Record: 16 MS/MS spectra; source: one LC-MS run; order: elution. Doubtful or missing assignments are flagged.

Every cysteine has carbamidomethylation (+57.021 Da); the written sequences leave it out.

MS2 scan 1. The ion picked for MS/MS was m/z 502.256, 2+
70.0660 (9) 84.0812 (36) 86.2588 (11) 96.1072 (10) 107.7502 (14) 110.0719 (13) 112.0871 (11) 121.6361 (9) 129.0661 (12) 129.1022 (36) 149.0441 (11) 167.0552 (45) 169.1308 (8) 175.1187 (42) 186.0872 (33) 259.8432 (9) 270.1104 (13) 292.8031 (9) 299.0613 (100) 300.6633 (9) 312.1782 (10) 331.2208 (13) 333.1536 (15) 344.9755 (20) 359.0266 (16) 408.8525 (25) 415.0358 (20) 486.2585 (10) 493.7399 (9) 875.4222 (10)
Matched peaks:
  175.1187 y1
  84.0812 immonium K-NH3
  112.0871 immonium R-NH3
  486.2585 b4
  875.4222 y7
  493.7399 prec-NH3(2+)
Ranked matches:
1. KEEVDVER (prob. 60%)
Precursor neutral mass: 1002.497 Da

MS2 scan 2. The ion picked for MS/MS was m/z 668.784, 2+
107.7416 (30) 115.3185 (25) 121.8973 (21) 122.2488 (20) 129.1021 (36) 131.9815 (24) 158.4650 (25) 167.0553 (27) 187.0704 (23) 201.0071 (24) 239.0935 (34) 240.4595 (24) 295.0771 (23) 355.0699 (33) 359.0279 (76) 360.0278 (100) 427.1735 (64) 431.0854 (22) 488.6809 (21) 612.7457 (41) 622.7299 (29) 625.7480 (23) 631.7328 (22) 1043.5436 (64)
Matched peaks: no ion series assigned
Ranked matches: unassigned
Precursor neutral mass: 1335.553 Da

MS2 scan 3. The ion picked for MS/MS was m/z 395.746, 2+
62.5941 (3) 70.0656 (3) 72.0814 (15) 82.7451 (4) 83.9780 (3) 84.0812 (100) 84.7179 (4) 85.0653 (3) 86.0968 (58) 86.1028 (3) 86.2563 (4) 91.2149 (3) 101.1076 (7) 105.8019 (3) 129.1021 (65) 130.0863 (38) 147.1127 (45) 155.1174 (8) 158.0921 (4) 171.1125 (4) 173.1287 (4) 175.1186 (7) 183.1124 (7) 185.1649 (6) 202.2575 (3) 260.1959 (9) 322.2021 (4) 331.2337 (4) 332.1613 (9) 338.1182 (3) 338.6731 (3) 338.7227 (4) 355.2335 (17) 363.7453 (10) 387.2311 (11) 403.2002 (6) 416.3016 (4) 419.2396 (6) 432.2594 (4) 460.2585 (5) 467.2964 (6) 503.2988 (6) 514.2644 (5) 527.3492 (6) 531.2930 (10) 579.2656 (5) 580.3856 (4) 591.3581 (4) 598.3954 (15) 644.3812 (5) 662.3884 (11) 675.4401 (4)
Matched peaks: no ion series assigned
Ranked matches: none found
Precursor neutral mass: 789.477 Da

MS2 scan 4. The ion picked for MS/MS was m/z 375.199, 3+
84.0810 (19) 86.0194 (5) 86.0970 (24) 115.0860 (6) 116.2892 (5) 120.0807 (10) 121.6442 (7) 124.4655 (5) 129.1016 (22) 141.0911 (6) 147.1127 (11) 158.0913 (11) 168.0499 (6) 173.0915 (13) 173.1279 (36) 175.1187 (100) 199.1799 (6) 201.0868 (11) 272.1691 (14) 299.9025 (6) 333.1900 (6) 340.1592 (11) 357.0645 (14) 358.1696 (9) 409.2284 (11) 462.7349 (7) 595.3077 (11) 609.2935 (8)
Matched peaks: no ion series assigned
Ranked matches: none found
Precursor neutral mass: 1122.575 Da

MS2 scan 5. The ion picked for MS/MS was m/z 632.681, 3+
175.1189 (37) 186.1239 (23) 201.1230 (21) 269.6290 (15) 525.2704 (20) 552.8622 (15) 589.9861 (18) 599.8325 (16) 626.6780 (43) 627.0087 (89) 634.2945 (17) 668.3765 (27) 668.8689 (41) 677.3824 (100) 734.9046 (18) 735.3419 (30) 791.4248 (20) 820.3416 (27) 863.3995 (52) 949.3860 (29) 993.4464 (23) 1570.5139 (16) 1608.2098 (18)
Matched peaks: no ion series assigned
Ranked matches: no peptide assigned
Precursor neutral mass: 1895.021 Da

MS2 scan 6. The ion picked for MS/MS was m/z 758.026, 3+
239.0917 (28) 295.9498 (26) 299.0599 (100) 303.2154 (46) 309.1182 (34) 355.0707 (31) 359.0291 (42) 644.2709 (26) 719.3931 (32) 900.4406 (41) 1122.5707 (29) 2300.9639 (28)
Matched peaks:
  303.2154 y2
  719.3931 y6
  1122.5707 y10
Ranked matches:
1. ESQEPVSTEYSTSQSTLDKR (prob. 60%)
Precursor neutral mass: 2271.056 Da

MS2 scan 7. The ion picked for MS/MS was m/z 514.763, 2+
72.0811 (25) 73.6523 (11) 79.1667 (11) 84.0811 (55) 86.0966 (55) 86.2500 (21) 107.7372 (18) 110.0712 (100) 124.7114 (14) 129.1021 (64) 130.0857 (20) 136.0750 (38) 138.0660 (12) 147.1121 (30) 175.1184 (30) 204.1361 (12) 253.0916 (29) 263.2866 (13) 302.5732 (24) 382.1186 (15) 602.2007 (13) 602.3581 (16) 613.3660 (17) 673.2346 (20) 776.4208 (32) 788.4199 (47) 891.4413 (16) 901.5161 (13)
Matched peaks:
  110.0712 immonium H
  86.0966 immonium L/I
  136.0750 immonium Y
  776.4208 y6
  175.1184 y1
  253.0916 b2
  613.3660 y5
  891.4413 y7
Ranked matches:
1. HDYPLIDR (prob. 70%)
Precursor neutral mass: 1027.511 Da

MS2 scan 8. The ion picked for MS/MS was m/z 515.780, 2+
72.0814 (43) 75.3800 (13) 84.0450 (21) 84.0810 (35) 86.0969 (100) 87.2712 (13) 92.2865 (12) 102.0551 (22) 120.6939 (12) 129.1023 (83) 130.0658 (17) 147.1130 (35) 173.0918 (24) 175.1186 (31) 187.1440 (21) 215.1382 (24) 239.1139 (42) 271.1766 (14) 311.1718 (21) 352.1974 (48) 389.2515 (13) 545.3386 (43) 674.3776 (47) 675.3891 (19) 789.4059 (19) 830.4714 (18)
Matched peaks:
  86.0969 immonium L/I
  674.3776 y6
  545.3386 y5
  72.0814 immonium V
  175.1186 y1
  215.1382 int(TI)
  173.0918 a2
  102.0551 a1
  187.1440 int(TI-CO)
  84.0450 immonium E-H2O
  830.4714 y8
  271.1766 y2-NH3
  389.2515 y3
Ranked matches:
1. EAGVEGVTIR (prob. 90%)
Backbone bonds with an ion: 5 of 9 | Precursor neutral mass: 1029.545 Da

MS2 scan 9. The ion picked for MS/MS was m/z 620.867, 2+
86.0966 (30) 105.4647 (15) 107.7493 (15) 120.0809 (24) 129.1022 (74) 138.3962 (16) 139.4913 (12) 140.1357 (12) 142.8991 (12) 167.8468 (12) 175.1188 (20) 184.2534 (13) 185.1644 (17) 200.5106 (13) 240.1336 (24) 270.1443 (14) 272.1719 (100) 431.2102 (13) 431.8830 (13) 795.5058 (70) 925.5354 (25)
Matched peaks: no ion series assigned
Ranked matches: no peptide assigned
Precursor neutral mass: 1239.719 Da

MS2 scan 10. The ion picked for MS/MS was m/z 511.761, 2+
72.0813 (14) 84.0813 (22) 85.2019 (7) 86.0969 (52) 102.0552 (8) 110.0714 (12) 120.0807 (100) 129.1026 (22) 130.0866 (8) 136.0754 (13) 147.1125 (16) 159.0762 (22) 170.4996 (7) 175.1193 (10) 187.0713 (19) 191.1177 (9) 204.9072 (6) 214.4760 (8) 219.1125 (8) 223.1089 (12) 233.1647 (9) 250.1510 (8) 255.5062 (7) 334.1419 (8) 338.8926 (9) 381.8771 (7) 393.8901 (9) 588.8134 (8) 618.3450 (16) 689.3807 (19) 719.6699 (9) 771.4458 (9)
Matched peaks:
  120.0807 immonium F
  86.0969 immonium L/I
  84.0813 immonium K-NH3
  159.0762 a2
  129.1026 y1-H2O
  187.0713 b2
  689.3807 y6
  618.3450 y5
  147.1125 y1
  191.1177 int(AF-CO)
  334.1419 b3
  219.1125 int(AF)
  130.0866 y1-NH3
  102.0552 immonium E
Ranked matches:
1. DAFATIQEK (prob. 75%)
Precursor neutral mass: 1021.507 Da

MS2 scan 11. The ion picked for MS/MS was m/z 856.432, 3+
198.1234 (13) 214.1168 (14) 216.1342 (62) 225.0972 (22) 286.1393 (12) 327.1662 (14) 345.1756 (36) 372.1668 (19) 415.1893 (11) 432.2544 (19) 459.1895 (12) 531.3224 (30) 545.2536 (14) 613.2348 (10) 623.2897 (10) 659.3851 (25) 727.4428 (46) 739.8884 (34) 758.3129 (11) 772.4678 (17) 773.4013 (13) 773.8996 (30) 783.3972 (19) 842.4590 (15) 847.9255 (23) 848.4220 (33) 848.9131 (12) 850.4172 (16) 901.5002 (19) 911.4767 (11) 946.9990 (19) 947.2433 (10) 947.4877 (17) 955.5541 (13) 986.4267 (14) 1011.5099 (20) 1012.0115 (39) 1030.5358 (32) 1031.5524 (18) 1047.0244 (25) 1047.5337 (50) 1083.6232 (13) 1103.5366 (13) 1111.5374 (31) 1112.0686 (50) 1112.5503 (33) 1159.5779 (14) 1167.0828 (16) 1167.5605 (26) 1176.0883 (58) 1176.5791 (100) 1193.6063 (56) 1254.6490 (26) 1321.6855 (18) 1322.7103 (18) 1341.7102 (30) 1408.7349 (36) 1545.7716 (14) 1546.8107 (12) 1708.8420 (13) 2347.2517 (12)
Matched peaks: no ion series assigned
Ranked matches: no confident match
Precursor neutral mass: 2566.274 Da

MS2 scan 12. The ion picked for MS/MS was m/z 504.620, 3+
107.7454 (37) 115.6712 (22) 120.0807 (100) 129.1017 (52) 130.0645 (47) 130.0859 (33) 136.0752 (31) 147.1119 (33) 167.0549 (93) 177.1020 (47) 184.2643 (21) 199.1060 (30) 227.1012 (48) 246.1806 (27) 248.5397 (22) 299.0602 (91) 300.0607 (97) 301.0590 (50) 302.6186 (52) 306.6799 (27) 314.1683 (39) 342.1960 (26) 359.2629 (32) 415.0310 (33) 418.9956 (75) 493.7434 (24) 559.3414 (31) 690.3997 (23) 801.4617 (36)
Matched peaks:
  129.1017 y1-H2O
  801.4617 y7
  130.0859 y1-NH3
  147.1119 y1
  359.2629 y3
  559.3414 y5
  246.1806 y2
Ranked matches:
1. VKEWAPEIAELVK (prob. 90%)
Backbone bonds with an ion: 5 of 12 | Precursor neutral mass: 1510.838 Da

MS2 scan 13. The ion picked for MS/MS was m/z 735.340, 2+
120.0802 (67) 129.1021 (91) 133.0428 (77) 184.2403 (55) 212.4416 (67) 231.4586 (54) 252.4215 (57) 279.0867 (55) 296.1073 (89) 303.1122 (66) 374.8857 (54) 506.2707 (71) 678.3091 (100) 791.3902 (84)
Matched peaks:
  678.3091 y5
  129.1021 y1-H2O
  791.3902 y6
  133.0428 immonium C(cam)
  303.1122 b3
Ranked matches:
1. AACYNVLSEWEK (prob. 90%)
Backbone bonds with an ion: 3 of 11 | Precursor neutral mass: 1468.665 Da

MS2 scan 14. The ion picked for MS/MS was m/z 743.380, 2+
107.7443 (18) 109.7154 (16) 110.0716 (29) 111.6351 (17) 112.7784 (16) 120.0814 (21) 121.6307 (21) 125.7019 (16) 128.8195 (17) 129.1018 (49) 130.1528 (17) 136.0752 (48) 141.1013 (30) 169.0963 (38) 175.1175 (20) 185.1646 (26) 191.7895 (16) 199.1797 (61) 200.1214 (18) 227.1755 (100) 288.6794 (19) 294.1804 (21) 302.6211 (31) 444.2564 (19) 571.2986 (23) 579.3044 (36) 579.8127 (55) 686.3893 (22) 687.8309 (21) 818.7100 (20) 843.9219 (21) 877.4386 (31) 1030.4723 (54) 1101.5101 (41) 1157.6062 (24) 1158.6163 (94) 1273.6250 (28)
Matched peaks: no ion series assigned
Ranked matches: none found
Precursor neutral mass: 1484.745 Da

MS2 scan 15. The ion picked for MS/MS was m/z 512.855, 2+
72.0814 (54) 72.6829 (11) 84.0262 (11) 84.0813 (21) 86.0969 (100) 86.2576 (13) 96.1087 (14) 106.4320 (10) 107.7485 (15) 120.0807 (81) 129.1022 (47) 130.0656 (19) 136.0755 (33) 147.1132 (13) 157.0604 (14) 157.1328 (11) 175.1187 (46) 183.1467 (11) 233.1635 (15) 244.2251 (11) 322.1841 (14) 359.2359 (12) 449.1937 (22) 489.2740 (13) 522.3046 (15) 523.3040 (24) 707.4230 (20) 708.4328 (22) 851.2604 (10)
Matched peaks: no ion series assigned
Ranked matches: unknown
Precursor neutral mass: 1023.695 Da

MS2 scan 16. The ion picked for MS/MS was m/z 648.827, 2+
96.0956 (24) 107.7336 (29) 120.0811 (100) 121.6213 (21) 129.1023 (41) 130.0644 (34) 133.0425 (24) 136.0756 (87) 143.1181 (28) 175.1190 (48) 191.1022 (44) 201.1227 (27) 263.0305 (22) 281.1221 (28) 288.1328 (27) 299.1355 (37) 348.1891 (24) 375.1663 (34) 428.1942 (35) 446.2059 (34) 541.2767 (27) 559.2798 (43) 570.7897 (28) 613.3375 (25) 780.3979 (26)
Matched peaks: no ion series assigned
Ranked matches: no reliable match
Precursor neutral mass: 1295.639 Da

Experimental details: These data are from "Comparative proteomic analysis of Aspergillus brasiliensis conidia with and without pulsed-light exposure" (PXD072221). The sample under study is from Aspergillus brasiliensis CBS 101740. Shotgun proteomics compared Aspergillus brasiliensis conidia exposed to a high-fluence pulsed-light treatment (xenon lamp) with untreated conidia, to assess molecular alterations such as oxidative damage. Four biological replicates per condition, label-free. The sample: strain: CBS 101740; material: conidia; treatment: untreated control; dose: 0 J/cm2. For digestion, trypsin was used. Spectra from Q Exactive HF.